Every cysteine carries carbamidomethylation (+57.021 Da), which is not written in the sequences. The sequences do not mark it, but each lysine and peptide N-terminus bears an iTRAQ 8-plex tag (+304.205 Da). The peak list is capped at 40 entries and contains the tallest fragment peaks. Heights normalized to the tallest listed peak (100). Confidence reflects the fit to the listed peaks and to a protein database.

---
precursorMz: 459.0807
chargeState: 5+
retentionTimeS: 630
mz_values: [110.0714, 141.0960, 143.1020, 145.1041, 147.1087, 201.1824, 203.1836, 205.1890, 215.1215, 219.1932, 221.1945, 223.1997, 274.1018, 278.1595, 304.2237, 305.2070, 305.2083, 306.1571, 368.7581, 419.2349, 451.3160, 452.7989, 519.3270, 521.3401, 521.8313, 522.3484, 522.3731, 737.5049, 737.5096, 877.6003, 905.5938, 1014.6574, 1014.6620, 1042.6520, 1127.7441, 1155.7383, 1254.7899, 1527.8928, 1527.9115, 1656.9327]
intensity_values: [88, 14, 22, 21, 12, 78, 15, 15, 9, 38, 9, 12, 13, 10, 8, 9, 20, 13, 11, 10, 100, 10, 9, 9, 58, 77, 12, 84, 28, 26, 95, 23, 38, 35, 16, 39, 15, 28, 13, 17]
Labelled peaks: Imm-H 110.0714; internal TGD 274.1018; y10 5+ 278.1595; cleaved tag 305.2083; internal PAH 306.1571; internal PAHL 419.2349; y1 451.3160; b4 2+ 521.8313; y2 522.3484; b1 737.5096; a3 877.6003; b3 905.5938; a4 1014.6574; b4 1042.6520; a5 1127.7441; b5 1155.7383; b6 1254.7899; b9 1527.9115; b10 1656.9327
Best hit: KPAHLVTGDELAK 99%
Modified residues: only the fixed ones; Formula: C82[13C]21H175N26[15N]3O28; Theoretical neutral mass: 2290.3777 Da; Precursor mass error: -4.6 ppm; Matched intensity: 60%; Bonds covered: 9 of 12; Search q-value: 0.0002; Stretches of unproven order: P2-A3, T7-D9

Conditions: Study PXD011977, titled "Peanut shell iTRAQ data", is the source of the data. Sample: Arachis hypogaea. Conditions of this sample: run type: fraction series; material: shell; extract: high-pH reversed-phase peptide fraction; itraq channels: mixed treatment conditions. Proteolytic enzyme: trypsin. The instrument used was TripleTOF 5600.